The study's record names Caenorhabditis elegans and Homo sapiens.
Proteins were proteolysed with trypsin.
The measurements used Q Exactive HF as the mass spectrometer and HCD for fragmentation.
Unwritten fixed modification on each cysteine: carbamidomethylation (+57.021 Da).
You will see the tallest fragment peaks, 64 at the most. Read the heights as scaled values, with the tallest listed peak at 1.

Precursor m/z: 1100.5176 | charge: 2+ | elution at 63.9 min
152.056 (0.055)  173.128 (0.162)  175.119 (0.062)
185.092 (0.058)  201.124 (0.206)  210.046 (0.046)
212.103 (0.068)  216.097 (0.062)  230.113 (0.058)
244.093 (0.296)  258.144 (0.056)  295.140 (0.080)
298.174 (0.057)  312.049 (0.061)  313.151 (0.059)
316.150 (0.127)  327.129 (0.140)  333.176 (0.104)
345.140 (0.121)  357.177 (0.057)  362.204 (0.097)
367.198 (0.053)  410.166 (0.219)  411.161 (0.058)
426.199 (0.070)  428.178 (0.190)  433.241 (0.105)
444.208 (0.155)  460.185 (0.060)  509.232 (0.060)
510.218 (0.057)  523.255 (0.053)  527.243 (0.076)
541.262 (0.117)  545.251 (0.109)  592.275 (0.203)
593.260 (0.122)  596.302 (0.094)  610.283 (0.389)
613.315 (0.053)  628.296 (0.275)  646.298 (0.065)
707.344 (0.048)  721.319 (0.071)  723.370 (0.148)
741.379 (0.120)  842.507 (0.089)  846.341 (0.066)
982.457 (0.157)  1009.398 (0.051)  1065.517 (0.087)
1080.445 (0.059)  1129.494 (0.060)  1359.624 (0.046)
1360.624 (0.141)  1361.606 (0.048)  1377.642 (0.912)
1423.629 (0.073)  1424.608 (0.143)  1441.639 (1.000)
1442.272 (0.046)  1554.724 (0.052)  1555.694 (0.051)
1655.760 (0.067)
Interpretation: SIDQTTIPSQM[Oxidation]GSNQYASQK (prob. 99%)
Modifications: oxidation on M11; Calculated mass: 2199.0114 Da; Mass error: +4.2 ppm; Share of listed intensity explained: 66%; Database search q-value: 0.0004; Termini: one end was not made by the enzyme; Residues the ladder does not order: S1-I2, P8-Q10, G12-Q15, S18-K20
Fragment annotation: 173.13: a(2)+; 185.09: internal PS; 201.12: b(2)+; 212.10: internal QT-H2O; 216.10: internal SQ; 230.11: internal QT; 244.09: internal DQ; 258.14: y(2)-NH3+; 295.14: internal PSQ-H2O; 298.17: internal IPS; 313.15: internal PSQ; 316.15: b(3)+; 327.13: internal DQT-H2O; 345.14: internal DQT; 357.18: internal IDQ; 362.20: y(3)+; 426.20: b(4)-H2O+; 433.24: y(4)+; 444.21: b(4)+; 460.19: internal PSQM[Oxidation]; 527.24: b(5)-H2O+; 545.25: b(5)+; 596.30: y(5)+; 628.30: b(6)-H2O+; 646.30: b(6)+; 707.34: y(6)-NH3+; 721.32: y(13)++; 741.38: b(7)-H2O+; 982.46: y(9)+; 1129.49: y(10)+; 1377.64: y(13)-CH4SO+; 1423.63: y(13)-H2O+; 1424.61: y(13)-NH3+; 1441.64: y(13)+; 1554.72: y(14)+; 1655.76: y(15)+